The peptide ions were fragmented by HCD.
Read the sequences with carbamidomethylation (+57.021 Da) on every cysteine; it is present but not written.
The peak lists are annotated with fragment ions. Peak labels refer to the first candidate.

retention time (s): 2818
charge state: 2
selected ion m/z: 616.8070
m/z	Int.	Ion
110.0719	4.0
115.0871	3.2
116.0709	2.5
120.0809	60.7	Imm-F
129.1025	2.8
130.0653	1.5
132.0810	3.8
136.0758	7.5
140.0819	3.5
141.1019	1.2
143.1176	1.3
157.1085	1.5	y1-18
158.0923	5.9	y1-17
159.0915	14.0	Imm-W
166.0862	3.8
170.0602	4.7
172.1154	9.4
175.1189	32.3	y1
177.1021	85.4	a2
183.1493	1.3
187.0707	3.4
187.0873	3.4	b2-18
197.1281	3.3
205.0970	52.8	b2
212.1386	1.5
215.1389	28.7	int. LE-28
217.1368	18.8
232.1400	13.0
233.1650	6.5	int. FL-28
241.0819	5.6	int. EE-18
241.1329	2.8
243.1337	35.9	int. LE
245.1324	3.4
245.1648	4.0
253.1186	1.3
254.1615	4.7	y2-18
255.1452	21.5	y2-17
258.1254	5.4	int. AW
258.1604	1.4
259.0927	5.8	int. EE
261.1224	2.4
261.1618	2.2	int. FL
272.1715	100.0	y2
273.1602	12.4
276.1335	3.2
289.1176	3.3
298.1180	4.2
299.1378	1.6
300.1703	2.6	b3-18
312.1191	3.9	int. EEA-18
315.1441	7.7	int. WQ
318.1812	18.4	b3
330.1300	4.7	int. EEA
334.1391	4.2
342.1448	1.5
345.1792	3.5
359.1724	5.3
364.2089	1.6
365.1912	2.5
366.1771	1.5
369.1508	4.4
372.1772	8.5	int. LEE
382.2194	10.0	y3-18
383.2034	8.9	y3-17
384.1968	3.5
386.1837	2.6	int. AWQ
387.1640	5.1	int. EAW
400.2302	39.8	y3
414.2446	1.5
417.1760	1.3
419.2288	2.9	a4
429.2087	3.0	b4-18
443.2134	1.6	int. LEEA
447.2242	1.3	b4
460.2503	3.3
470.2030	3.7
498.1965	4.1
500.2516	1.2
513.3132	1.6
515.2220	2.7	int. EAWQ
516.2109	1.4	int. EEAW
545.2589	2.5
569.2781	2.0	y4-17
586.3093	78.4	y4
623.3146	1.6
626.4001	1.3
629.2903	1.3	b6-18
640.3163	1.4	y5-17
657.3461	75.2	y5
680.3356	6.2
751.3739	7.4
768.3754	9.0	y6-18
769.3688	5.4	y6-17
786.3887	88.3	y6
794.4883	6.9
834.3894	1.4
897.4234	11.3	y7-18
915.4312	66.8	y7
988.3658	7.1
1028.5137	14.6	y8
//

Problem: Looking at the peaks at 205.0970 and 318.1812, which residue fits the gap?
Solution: A difference of 113.0842 is observed; it matches leucine or isoleucine (L/I), residue mass 113.0841.

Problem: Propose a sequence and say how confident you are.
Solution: {"GFLEEAWQPR": 0.99}